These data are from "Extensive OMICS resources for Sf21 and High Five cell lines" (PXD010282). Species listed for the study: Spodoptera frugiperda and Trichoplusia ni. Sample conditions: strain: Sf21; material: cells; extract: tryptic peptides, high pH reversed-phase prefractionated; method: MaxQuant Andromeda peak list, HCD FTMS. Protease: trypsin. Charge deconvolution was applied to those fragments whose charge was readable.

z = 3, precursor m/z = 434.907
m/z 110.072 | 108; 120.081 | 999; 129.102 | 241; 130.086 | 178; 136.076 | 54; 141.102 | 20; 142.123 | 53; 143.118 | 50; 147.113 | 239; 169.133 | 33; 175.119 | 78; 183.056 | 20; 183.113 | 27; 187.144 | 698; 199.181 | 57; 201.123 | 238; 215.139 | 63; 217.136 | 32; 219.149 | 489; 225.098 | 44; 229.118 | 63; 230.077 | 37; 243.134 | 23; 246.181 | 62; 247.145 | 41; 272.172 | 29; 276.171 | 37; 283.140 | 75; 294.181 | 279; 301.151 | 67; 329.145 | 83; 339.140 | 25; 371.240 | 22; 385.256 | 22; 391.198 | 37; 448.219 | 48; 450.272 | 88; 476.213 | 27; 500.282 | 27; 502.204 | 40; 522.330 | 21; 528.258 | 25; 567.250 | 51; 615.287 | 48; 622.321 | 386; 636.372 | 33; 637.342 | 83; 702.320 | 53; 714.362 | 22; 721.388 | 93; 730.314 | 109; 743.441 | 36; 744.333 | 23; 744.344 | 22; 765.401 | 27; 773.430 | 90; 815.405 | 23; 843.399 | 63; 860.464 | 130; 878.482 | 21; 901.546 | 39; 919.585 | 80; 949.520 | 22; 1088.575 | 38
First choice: TIDLSHNYLVK (almost certain)
Explained intensity: 33%
Cleavages seen: 7 of 10
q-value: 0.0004
Protein match: SFRICE_018658 (SFRICE_018658, A0A2H1WDY9)
Protein positions: 993-1003
Taxon: Spodoptera frugiperda
Measured neutral mass: 1301.699 Da
Residues whose order the peaks leave open: T1-I2, D3-L4, Y8-L9
What each peak is: {"y1": 147.113, "y2": 246.181, "y4": 522.330, "y5": 636.372, "y6": 773.430, "y7": 860.464, "y9": 1088.575, "b2": 215.139, "b7^2": 391.198, "y1-18": 129.102, "y1-17": 130.086, "a2": 187.144, "int SHN": 339.140, "int SHNY": 502.204, "int HNYL": 528.258, "immonium H": 110.072, "immonium Y": 136.076}